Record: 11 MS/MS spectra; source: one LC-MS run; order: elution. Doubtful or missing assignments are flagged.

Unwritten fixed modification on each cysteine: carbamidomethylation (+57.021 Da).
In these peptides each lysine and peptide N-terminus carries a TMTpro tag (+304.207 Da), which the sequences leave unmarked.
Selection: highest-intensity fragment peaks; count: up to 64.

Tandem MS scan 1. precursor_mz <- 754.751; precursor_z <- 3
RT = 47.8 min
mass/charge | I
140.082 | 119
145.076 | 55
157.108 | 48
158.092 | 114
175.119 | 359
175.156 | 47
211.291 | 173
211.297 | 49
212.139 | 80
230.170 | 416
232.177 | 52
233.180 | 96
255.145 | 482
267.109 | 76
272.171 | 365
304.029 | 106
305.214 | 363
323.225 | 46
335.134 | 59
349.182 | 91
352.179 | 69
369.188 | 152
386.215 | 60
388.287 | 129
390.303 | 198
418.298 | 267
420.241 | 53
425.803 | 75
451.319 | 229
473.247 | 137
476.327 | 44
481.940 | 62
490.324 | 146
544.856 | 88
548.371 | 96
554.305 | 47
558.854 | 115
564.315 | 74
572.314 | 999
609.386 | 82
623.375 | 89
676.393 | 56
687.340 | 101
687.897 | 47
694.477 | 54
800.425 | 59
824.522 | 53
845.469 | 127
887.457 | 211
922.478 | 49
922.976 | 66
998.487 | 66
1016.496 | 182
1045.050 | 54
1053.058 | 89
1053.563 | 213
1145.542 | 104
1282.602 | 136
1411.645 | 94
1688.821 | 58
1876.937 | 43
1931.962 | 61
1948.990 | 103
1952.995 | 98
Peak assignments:
175.119  y1
272.171  y2
386.215  y3
473.247  y4
572.314  y5
687.340  y6
800.425  y7
887.457  y8
1016.496  y9
1145.542  y10
1282.602  y11
1411.645  y12
922.478  y13 2+
418.298  b1
425.803  b2 2+
490.324  b3 2+
558.854  b4 2+
623.375  b5 2+
687.897  b6 2+
845.469  b9 2+
157.108  y1-H2O
158.092  y1-NH3
255.145  y2-NH3
369.188  y3-NH3
554.305  y5-H2O
998.487  y9-H2O
390.303  a1
267.109  int. EH
305.214  tag ion
922.976  y13 2+ isotope
Match: IKEHEESLDVSNPR with an M+1 precursor
Conf.: 0.99
Other contenders: none
Calculated monoisotopic mass: 2260.2309 Da
Explained intensity: 63%
Backbone bonds with an ion: 13 of 13
Stretches of unproven order: none

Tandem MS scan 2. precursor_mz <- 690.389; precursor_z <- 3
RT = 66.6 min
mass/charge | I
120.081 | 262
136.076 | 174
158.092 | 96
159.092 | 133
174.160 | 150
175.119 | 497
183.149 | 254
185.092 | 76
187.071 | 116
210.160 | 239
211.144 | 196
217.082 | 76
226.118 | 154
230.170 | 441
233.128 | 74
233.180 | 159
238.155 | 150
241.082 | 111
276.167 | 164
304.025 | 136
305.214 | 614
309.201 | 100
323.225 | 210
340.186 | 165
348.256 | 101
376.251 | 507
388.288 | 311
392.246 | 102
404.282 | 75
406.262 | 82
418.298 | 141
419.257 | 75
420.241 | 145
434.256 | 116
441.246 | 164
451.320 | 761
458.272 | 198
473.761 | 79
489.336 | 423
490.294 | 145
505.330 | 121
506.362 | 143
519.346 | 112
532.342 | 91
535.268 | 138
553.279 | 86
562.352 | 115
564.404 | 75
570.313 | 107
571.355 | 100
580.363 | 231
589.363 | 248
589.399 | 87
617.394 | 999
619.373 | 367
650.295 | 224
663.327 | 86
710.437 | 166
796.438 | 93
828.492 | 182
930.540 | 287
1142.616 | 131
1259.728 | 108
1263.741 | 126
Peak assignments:
175.119  y1
458.272  y4
571.355  y5
930.540  y8
710.437  y10 2+
420.241  b1
535.268  b2
650.295  b3
570.313  b5 2+
158.092  y1-NH3
441.246  y4-NH3
392.246  a1
136.076  Imm-Y
305.214  tag ion
Match: DDN[Deamidated]GKPYVLPSVR
Conf.: 0.99
Other contenders: none
Calculated monoisotopic mass: 2068.1450 Da
Explained intensity: 24%
Backbone bonds with an ion: 7 of 12
Stretches of unproven order: G4-K5, P6-V8, P10-V12

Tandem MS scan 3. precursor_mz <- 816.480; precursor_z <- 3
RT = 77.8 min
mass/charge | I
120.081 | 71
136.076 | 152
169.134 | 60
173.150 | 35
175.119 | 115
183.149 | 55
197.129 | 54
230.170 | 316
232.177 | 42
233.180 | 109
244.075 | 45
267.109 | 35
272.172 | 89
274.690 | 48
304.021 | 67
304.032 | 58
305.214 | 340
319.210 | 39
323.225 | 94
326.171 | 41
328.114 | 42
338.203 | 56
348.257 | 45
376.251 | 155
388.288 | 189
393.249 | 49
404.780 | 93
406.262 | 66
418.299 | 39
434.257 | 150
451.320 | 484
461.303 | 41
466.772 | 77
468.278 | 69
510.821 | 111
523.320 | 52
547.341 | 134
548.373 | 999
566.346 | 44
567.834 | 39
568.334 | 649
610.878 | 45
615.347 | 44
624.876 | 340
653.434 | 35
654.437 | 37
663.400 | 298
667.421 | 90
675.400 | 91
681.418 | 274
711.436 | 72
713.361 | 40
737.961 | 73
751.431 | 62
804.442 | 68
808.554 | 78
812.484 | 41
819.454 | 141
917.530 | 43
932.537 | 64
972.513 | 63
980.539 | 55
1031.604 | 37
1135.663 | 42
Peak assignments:
451.320  y1
548.373  y2
274.690  y2 2+
711.436  y3
812.484  y4
972.513  y5
376.251  b1
808.554  b2
404.780  b2 2+
510.821  b4 2+
1135.663  b5
568.334  b5 2+
624.876  b6 2+
681.418  b7 2+
737.961  b8 2+
348.257  a1
328.114  int. PDD
136.076  Imm-Y
305.214  tag ion
Match: AKPDDLLICTYPK with an M+1 precursor
Conf.: 0.99
Other contenders: none
Calculated monoisotopic mass: 2445.4123 Da
Explained intensity: 54%
Backbone bonds with an ion: 11 of 12
Stretches of unproven order: P3-D4

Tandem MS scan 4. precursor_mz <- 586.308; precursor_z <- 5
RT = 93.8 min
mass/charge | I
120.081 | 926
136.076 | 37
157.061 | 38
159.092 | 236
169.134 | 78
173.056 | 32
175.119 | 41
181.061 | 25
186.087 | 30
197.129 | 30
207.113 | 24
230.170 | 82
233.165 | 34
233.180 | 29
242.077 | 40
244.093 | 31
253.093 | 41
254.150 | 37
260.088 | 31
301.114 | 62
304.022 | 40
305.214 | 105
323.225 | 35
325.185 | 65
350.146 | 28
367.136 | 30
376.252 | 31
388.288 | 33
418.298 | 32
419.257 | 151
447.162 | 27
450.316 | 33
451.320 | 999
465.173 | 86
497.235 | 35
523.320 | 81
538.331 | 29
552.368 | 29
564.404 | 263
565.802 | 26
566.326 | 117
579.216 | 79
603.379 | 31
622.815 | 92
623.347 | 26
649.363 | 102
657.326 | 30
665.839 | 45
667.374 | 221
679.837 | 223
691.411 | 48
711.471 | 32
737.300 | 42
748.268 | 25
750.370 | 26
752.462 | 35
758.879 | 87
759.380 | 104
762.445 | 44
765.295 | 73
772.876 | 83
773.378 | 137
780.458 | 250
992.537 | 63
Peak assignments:
451.320  y1
564.404  y2
711.471  y3
419.257  b1
566.326  b2
667.374  b3
780.458  b4
992.537  b6
622.815  b8 2+
679.837  b9 2+
772.876  b10 2+
649.363  b3-H2O
762.445  b4-H2O
538.331  a2
752.462  a4
169.134  int. PV-CO
173.056  int. GD
186.087  int. GAG
197.129  int. PV
242.077  int. GDS-H2O
244.093  int. AGD
253.093  int. DH
254.150  int. PVG
260.088  int. GDS
301.114  int. GAGD
325.185  int. PVGA
350.146  int. PDH
367.136  int. HDN
465.173  int. PDHD
497.235  int. PVGAGD
579.216  int. PDHDN
765.295  int. PDHDNW
120.081  Imm-F
159.092  Imm-W
305.214  tag ion
773.378  b10 2+ isotope
Match: NFTIPDHDNWPVGAGDSSFIK with an M+2 precursor
Conf.: 0.99
Other contenders: none
Calculated monoisotopic mass: 2924.4954 Da
Explained intensity: 81%
Backbone bonds with an ion: 11 of 20
Protein match: Peroxisomal trans-2-enoyl-CoA reductase (Pecr, Q9WVK3)
Stretches of unproven order: P5-D6, H7-D8, P11-S18

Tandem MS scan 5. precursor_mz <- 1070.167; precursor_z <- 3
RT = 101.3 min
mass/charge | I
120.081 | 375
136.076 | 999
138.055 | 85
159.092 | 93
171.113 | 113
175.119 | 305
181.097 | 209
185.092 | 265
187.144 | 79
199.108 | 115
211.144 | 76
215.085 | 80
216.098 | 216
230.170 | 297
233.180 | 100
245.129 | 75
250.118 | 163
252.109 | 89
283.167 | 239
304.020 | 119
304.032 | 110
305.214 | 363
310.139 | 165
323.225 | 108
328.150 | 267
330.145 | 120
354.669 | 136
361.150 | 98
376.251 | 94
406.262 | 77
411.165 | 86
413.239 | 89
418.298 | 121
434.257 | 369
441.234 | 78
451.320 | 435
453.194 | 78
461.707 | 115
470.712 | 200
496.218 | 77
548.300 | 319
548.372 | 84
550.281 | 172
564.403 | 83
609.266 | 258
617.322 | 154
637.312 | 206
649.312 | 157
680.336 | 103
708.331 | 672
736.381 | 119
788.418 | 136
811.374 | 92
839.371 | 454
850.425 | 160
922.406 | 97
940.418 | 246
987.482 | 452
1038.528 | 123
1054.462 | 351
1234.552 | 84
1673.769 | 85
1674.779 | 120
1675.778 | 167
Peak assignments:
175.119  y1
550.281  y4
637.312  y5
736.381  y6
850.425  y7
987.482  y8
1673.769  y14
434.257  b1
548.300  b2
708.331  b3
839.371  b4
940.418  b5
1054.462  b6
922.406  b5-H2O
406.262  a1
680.336  a3
811.374  a4
171.113  int. PT-CO
181.097  int. PT-H2O
185.092  int. SP
199.108  int. PT
211.144  int. IP
216.098  int. TN
245.129  int. PF
252.109  int. HN
310.139  int. PTE-H2O
328.150  int. PTE
413.239  int. TTIP
441.234  int. IPTE
120.081  Imm-F
136.076  Imm-Y
305.214  tag ion
1674.779  y14 isotope
1675.778  y14 2nd isotope
Match: ENCMTNYTTIPTEIMDHNVSPFMR with an M+3 precursor
Conf.: 0.99
Other contenders: none
Calculated monoisotopic mass: 3204.4673 Da
Explained intensity: 66%
Backbone bonds with an ion: 13 of 23
Protein match: Sulfotransferase 1A1 (Sult1a1, P17988)
Stretches of unproven order: Y7-I10, P11-D16, P21-M23

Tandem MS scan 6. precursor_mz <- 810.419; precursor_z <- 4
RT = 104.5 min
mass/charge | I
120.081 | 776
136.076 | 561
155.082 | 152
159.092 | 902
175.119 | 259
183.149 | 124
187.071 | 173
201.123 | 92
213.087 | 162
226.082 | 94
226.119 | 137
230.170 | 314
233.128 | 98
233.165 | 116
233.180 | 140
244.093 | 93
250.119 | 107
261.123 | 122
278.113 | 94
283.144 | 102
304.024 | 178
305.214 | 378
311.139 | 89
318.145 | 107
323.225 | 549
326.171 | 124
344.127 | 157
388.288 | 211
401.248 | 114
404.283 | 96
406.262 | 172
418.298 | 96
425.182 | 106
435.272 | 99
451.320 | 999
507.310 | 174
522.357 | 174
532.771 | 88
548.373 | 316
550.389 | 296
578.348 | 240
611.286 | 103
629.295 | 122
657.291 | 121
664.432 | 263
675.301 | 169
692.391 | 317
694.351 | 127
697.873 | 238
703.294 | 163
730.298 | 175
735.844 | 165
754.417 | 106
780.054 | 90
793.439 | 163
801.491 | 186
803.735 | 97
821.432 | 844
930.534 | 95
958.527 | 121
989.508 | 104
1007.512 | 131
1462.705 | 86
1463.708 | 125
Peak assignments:
451.320  y1
550.389  y2
664.432  y3
801.491  y4
401.248  y4 2+
930.534  y5
697.873  y9 2+
754.417  y10 2+
406.262  b1
507.310  b2
578.348  b3
692.391  b4
821.432  b5
1007.512  b6
989.508  b6-H2O
793.439  a5
155.082  int. GP
187.071  int. GE
226.082  int. NE-H2O
233.128  int. PY-CO
244.093  int. NE
250.119  int. NY-CO
261.123  int. PY
278.113  int. NY
283.144  int. YF-CO
311.139  int. YF
318.145  int. GPY
425.182  int. NYF
120.081  Imm-F
136.076  Imm-Y
159.092  Imm-W
305.214  tag ion
Match: TTANEWGENYFLIGPYFEHNVK with an M+1 precursor
Conf.: 0.99
Other contenders: none
Calculated monoisotopic mass: 3236.6428 Da
Explained intensity: 62%
Backbone bonds with an ion: 13 of 21
Protein match: Glycogen [starch] synthase, liver (Gys2, P17625)
Stretches of unproven order: G7-L12, G14-F17

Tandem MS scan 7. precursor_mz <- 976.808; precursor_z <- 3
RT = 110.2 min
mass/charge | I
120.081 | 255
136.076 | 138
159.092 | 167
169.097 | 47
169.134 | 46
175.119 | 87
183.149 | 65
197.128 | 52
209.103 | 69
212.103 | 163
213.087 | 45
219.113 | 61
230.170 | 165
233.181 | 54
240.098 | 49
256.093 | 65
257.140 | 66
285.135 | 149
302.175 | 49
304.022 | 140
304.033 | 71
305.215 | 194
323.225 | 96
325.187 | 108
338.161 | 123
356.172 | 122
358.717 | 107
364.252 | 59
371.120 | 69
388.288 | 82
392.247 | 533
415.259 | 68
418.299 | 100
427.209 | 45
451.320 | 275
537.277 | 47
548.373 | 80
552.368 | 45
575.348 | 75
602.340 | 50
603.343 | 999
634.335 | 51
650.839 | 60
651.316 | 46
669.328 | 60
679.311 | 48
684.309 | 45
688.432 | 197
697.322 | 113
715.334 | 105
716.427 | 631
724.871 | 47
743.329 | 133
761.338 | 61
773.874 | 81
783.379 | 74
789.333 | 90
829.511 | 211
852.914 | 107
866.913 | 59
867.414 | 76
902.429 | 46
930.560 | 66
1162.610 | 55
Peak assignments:
634.335  y5
392.247  b1
603.343  b3
716.427  b4
829.511  b5
1162.610  b8
651.316  y11-NH3 2+
364.252  a1
575.348  a3
688.432  a4
209.103  int. AH
212.103  int. PN
219.113  int. FA
257.140  int. HF-CO
285.135  int. HF
325.187  int. PNI
356.172  int. AHF
427.209  int. AHFA
120.081  Imm-F
159.092  Imm-W
305.215  tag ion
Match: SPNIIMSDADM[Oxidation]DWAVEQAHFALF
Conf.: 0.60
Other contenders: SPNIIM[Oxidation]SDADMDWAVEQAHFALF (0.05)

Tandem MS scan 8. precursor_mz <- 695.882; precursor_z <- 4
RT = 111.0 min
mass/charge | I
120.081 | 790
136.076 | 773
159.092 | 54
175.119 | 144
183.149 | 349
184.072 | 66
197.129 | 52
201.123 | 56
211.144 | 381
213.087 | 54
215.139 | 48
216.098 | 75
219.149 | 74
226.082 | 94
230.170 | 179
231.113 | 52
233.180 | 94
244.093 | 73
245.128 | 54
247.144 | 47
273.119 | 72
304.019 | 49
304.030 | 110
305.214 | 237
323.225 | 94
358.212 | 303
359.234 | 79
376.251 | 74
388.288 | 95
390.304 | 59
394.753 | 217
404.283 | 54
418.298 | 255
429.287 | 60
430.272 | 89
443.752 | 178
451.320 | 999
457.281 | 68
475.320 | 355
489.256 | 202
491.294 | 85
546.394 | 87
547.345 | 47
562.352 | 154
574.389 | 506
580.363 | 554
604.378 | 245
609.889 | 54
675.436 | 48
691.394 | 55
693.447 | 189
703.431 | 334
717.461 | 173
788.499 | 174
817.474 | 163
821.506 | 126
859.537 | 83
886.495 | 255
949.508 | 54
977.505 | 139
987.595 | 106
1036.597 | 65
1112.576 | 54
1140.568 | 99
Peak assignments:
451.320  y1
580.363  y2
693.447  y3
821.506  y5
1036.597  y7
418.298  b1
475.320  b2
574.389  b3
703.431  b4
817.474  b5
977.505  b6
1140.568  b7
562.352  y2-H2O
675.436  y3-H2O
390.304  a1
546.394  a3
949.508  a6
1112.576  a7
183.149  int. PI-CO
211.144  int. PI
216.098  int. SQ
219.149  int. FV-CO
226.082  int. EN-H2O
244.093  int. EN
245.128  int. FP
247.144  int. FV
273.119  int. SQG
358.212  int. FPI
457.281  int. PIFV
120.081  Imm-F
136.076  Imm-Y
305.214  tag ion
Match: LGVENCYFPIFVSQGALEK with an M+1 precursor
Conf.: 0.99
Other contenders: none
Calculated monoisotopic mass: 2778.4912 Da
Explained intensity: 69%
Backbone bonds with an ion: 12 of 18
Stretches of unproven order: F8-V12, S13-Q14, G15-A16

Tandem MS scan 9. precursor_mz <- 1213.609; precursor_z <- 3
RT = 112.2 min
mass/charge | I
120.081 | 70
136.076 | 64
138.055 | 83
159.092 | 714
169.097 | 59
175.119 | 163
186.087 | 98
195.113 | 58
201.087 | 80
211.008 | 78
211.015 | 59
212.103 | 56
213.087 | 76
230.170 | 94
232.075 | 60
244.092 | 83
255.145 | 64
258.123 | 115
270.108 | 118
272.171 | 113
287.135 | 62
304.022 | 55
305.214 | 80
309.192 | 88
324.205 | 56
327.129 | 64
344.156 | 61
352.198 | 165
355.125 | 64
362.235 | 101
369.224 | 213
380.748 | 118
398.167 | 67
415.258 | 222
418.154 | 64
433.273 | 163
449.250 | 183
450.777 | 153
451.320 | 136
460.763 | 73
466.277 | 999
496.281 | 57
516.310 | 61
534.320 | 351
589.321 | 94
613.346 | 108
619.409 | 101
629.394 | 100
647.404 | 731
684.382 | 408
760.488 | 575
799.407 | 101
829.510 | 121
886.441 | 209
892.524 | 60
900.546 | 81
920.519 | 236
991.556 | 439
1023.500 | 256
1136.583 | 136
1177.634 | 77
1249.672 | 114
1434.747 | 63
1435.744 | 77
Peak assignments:
175.119  y1
272.171  y2
369.224  y3
466.277  y4
613.346  y5
684.382  y6
799.407  y7
886.441  y8
1023.500  y9
1136.583  y10
1249.672  y11
1434.747  y13
362.235  b1
433.273  b2
534.320  b3
647.404  b4
760.488  b5
920.519  b6
991.556  b7
1177.634  b8
255.145  y2-NH3
352.198  y3-NH3
449.250  y4-NH3
415.258  b2-H2O
516.310  b3-H2O
629.394  b4-H2O
619.409  a4
892.524  a6
186.087  int. GQ
195.113  int. PP
201.087  int. AE
213.087  int. PD
232.075  int. CA
244.092  int. GAD
258.123  int. AW
270.108  int. GPD
327.129  int. GPDG
398.167  int. PDGQ
418.154  int. CAW
120.081  Imm-F
159.092  Imm-W
305.214  tag ion
1435.744  y13 isotope
Match: GATLICAWAEEGADALGPDGQLLHSDAFPPPR with an M+2 precursor
Conf.: 0.99
Other contenders: none
Calculated monoisotopic mass: 3635.8003 Da
Explained intensity: 83%
Backbone bonds with an ion: 20 of 31
Stretches of unproven order: A9-D19, G20-Q21

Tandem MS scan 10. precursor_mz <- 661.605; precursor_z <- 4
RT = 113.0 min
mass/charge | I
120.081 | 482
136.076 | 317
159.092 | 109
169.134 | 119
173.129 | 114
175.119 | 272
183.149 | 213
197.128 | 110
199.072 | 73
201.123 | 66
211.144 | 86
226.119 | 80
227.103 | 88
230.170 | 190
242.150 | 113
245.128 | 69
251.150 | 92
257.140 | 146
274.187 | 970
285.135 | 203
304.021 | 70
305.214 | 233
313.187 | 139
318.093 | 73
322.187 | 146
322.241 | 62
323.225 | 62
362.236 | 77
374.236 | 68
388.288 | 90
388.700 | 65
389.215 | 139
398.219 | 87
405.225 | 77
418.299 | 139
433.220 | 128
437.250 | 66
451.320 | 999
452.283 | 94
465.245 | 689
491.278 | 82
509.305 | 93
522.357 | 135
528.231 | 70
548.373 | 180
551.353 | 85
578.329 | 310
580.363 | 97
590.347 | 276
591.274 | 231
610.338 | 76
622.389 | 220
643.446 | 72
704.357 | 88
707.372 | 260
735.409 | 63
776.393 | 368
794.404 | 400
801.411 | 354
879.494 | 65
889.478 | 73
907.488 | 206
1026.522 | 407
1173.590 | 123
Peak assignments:
175.119  y1
274.187  y2
389.215  y3
591.274  y5
704.357  y6
801.411  y7
1026.522  y9
1173.590  y10
465.245  b1
578.329  b2
707.372  b3
794.404  b4
907.488  b5
735.409  b10 2+
776.393  b4-H2O
889.478  b5-H2O
437.250  a1
879.494  a5
173.129  int. SL-CO
183.149  int. PL-CO
201.123  int. SL
211.144  int. PL
226.119  int. PQ
242.150  int. LQ
245.128  int. FP
251.150  int. IH
257.140  int. HF-CO
285.135  int. HF
313.187  int. LQA
318.093  int. SDD
322.187  int. AIH
398.219  int. IHF
528.231  int. PLSDD
120.081  Imm-F
305.214  tag ion
Match: CIESLLQAIHFPQPLSDDVR with an M+1 precursor
Conf.: 0.99
Other contenders: none
Calculated monoisotopic mass: 2641.3859 Da
Explained intensity: 64%
Backbone bonds with an ion: 13 of 19
Protein match: Glucokinase regulatory protein (Gckr, Q07071)
Stretches of unproven order: L6-H10, P12-Q13, S16-D17

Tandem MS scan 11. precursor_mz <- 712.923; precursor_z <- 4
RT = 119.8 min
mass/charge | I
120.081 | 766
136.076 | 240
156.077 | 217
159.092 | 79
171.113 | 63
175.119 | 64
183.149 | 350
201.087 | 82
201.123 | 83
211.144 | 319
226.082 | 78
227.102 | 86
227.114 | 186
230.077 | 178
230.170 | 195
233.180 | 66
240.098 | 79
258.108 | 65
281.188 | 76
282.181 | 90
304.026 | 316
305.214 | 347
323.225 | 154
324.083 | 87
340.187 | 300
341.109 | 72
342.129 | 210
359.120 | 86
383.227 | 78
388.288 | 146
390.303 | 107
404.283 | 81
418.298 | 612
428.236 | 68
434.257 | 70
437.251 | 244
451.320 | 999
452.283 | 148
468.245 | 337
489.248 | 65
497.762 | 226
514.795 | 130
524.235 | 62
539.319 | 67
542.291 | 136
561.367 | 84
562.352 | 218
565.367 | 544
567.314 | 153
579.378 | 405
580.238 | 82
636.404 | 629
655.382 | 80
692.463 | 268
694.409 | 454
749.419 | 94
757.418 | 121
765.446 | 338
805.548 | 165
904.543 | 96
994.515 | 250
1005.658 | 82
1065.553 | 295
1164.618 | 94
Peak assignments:
451.320  y1
579.378  y2
692.463  y3
805.548  y4
1005.658  y6
418.298  b1
565.367  b2
636.404  b3
765.446  b4
994.515  b6
1065.553  b7
1164.618  b8
561.367  y2-H2O
562.352  y2-NH3
390.303  a1
171.113  int. AV
183.149  int. IP-CO
201.087  int. AE
201.123  int. SI
211.144  int. IP
230.077  int. ND
240.098  int. EQ-H2O
258.108  int. EQ
340.187  int. PLE
341.109  int. END-H2O
359.120  int. END
468.245  int. PLEQ
567.314  int. PLEQV
120.081  Imm-F
305.214  tag ion
Match: IFAENDAVIPLEQVSILIQK
Conf.: 0.99
Other contenders: none
Calculated monoisotopic mass: 2847.6607 Da
Explained intensity: 65%
Backbone bonds with an ion: 12 of 19
Protein match: Carboxymethylenebutenolidase homolog (Cmbl, Q7TP52)
Stretches of unproven order: N5-D6, I9-V14, S15-I16

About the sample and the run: Sample origin: Rattus norvegicus. Recorded for this sample: strain: Wistar (RjHan:WI), male; material: liver; fraction: 2. Proteins were digested with trypsin. Which instrument and fragmentation? Q Exactive HF and HCD.